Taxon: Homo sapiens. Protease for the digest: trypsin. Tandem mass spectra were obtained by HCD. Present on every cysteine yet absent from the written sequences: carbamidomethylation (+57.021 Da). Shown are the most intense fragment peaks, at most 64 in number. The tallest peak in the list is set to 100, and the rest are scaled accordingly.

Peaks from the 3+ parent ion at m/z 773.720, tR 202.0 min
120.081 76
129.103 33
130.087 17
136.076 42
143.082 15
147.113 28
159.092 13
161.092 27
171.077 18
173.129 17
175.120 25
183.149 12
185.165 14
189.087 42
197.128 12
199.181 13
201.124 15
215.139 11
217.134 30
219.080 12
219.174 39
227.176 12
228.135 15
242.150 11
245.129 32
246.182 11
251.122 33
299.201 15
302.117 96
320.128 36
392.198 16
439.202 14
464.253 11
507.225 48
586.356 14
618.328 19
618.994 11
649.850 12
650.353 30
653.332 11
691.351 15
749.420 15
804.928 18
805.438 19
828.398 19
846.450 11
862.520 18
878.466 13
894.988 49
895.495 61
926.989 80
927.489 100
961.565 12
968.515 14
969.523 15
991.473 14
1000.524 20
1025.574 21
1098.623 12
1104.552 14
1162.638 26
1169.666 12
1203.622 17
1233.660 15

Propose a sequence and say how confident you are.
TSMFPFFDIAHYLVSVM[Oxidation]AVK
Confidence: 0.99

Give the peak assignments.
{"y1 +K": 147.113, "y2 +V": 246.182, "y4 +M[Oxidation]A": 464.253, "y6 +SV": 650.353, "y7 +V": 749.420, "y8 +L": 862.520, "y9 +Y": 1025.574, "y10 +H": 1162.638, "y11 +A": 1233.660, "y14^2 +FDI": 804.928, "y15^2 +F": 878.466, "y16^2 +P": 926.989, "y17^2 +F": 1000.524, "b2 +TS": 189.087, "b3 +M": 320.128, "y1-H2O": 129.103, "y1-NH3": 130.087, "y6-CH4SO": 586.356, "y11-CH4SO": 1169.666, "y16-CH4SO^2": 894.988, "b2-H2O": 171.077, "b3-H2O": 302.117, "a2": 161.092, "int. FP-CO": 217.134, "int. SM": 219.080, "int. FP": 245.129, "int. FPF": 392.198, "int. PFFD": 507.225, "int. PFFDIA": 691.351, "immonium F": 120.081, "immonium Y": 136.076, "y16-CH4SO^2 M+1": 895.495, "y16^2 M+1": 927.489}